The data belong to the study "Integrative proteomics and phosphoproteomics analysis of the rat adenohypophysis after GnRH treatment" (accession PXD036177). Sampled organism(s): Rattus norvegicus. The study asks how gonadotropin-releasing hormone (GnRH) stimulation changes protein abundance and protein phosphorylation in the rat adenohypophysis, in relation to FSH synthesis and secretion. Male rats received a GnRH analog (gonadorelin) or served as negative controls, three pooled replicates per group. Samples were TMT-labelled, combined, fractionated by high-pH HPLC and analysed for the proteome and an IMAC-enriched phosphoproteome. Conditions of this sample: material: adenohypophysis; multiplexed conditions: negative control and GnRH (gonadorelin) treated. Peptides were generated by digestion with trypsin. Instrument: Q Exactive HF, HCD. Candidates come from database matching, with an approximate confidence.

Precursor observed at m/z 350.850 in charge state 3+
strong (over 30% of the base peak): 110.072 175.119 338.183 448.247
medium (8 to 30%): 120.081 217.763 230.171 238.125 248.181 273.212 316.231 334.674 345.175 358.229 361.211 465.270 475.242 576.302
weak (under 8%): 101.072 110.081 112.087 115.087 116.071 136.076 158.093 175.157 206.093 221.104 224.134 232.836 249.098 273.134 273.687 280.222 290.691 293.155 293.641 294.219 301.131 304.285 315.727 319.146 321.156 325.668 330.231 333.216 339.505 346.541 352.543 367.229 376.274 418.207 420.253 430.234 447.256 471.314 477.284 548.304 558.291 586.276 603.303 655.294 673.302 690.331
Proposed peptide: [TMT6plex]-MSAGNWR
Posterior probability: 0.95
Observed mass: 1049.528 Da
Identified fragments: {"112.087": "imm(R-NH3)", "158.093": "y1-NH3", "175.119": "y1", "230.171": "intact tag", "238.125": "y3(2+)", "293.641": "y5-NH3(2+)", "333.216": "a1", "345.175": "precursor-NH3(3+)", "361.211": "b1", "420.253": "a2", "430.234": "b2-H2O", "448.247": "b2", "475.242": "y3", "548.304": "a4", "558.291": "b4-H2O", "576.302": "b4", "586.276": "y5-NH3", "603.303": "y5", "673.302": "y6-NH3"}